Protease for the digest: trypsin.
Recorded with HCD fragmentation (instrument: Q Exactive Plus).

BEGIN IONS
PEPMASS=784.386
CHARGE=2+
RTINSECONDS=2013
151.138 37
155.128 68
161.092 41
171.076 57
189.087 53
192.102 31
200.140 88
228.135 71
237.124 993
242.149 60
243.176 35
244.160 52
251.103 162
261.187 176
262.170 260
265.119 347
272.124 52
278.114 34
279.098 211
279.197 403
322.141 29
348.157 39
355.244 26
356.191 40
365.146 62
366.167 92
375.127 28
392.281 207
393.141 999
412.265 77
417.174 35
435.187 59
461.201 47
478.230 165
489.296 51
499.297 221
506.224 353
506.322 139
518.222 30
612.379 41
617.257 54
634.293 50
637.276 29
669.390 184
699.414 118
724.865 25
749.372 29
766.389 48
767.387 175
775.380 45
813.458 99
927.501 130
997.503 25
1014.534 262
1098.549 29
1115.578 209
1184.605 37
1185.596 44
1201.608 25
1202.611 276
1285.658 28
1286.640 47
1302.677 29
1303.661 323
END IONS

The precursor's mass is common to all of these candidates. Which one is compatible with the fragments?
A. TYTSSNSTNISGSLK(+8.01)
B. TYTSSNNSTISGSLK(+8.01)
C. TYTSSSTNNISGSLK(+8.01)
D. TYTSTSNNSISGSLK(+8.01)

Pick D, TYTSTSNNSISGSLK(+8.01). The number of matched b and y ions is 10 for A, 10 for B, 10 for C and 14 for D.

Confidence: confident
What each peak is: 155.13 y1; 161.09 int. TS-CO; 171.08 int. TS-H2O; 189.09 int. TS; 237.12 a2; 265.12 b2; 348.16 b3-H2O; 355.24 y3; 366.17 b3; 412.27 y4; 417.17 int. TSNN; 435.19 b4-H2O; 499.30 y5; 612.38 y6; 699.41 y7; 724.87 y14-H2O++; 775.38 precursor-H2O++; 813.46 y8; 927.50 y9; 997.50 y10-NH3; 1014.53 y10; 1098.55 y11-NH3; 1115.58 y11; 1184.61 y12-H2O; 1185.60 y12-NH3; 1202.61 y12; 1285.66 y13-H2O; 1286.64 y13-NH3; 1303.66 y13